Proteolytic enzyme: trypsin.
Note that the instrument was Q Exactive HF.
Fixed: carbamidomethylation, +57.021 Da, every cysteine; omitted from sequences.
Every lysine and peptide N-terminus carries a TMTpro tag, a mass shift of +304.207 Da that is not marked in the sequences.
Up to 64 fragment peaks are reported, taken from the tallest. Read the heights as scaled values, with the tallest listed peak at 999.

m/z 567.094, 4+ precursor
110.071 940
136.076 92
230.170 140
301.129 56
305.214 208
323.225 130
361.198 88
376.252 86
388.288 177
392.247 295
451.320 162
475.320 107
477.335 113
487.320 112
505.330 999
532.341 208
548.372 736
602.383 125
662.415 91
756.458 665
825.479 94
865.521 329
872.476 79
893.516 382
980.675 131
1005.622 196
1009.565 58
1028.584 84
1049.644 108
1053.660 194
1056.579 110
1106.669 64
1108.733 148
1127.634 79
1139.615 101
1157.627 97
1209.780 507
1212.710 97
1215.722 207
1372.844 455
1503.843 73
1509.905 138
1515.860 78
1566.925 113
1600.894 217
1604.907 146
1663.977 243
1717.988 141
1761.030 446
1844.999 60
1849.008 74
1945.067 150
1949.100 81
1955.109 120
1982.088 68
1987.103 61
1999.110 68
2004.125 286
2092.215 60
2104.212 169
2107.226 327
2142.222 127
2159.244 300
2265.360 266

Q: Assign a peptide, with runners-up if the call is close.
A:
- SLPPGHYTQKPK (prob. 0.99)

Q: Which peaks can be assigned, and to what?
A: 451.320: y1; 548.372: y2; 980.675: y3; 1108.733: y4; 1209.780: y5; 1372.844: y6; 1509.905: y7; 1566.925: y8; 1663.977: y9; 1761.030: y10; 392.247: b1; 505.330: b2; 602.383: b3; 756.458: b5; 893.516: b6; 1056.579: b7; 1157.627: b8; 1717.988: b10; 487.320: b2-18; 1139.615: b8-18; 477.335: a2; 865.521: a6; 1028.584: a7; 2265.360: parent; 301.129: internal HY; 662.415: internal TQK; 825.479: internal YTQK; 110.071: immonium H; 136.076: immonium Y; 305.214: cleaved tag

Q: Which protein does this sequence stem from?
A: OCIA domain-containing protein 1 (Ociad1, Q5XIG4), residues 122 to 133.

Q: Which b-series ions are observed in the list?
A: b1, b2, b3, b5, b6, b7, b8 and b10.

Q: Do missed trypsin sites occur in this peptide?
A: None.